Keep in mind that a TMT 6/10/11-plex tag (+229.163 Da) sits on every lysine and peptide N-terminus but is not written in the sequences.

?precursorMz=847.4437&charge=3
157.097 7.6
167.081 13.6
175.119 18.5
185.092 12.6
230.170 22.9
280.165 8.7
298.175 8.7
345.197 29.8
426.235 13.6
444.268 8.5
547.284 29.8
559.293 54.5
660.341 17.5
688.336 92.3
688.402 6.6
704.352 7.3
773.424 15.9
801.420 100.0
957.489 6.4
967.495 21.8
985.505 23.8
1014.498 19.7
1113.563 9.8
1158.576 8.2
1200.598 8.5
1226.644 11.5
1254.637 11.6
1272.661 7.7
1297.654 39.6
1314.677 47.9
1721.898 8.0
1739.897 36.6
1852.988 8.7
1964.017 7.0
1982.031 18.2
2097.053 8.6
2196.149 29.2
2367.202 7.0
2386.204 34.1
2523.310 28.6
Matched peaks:
175.119	y1 +R
547.284	y5
1314.677	y13
1739.897	y17
1852.988	y18 +L
1982.031	y19 +E
2097.053	y20 +D
345.197	b1 +D
444.268	b2 +V
559.293	b3 +D
688.336	b4 +E
801.420	b5 +L
985.505	b7 +PS
1226.644	b9 +LQ
1014.498	y10-NH3
1113.563	y11-NH3
1200.598	y12-NH3
1297.654	y13-NH3
1721.898	y17-H2O
1964.017	y19-H2O
967.495	b7-H2O
660.341	a4
773.424	a5
157.097	internal-VG
167.081	internal-PS-H2O
185.092	internal-PS
280.165	internal-LPS-H2O
298.175	internal-LPS
426.235	internal-PSLQ
230.170	whole tag
What it could be:
1) DVDELPSLQPSVGSPSRPTSSR	90%
Calculated monoisotopic mass: 2539.3081 Da
Mass error: +0.5 ppm
Explained intensity: 83%
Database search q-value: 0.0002
Organism: Canis lupus

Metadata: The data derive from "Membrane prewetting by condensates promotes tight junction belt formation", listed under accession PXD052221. The sample was obtained from Canis lupus familiaris. Recorded for this sample: strain: MDCK-II. Cleaved with trypsin. Mass spectrometer: Orbitrap Fusion Lumos.